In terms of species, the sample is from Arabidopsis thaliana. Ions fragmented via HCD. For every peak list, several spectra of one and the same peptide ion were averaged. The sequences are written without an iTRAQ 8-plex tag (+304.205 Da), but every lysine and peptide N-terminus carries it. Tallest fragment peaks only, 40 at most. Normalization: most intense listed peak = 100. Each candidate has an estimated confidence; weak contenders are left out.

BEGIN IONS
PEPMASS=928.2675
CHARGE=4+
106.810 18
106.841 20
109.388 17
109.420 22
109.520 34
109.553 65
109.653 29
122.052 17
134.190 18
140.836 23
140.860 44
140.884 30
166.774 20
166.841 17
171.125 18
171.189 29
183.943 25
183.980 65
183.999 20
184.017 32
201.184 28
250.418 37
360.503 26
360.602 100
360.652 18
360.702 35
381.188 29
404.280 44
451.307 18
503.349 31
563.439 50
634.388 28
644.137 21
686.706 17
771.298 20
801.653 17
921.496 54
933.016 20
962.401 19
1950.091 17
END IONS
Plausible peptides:
1. VVMATDLLALTM(ox)LKPPGEFGADIVVGSGQR: possible
Labelled peaks:
b(1) +V	404.280
b(2) +V	503.349
b(3) +M	634.388
b(6) +ATD	921.496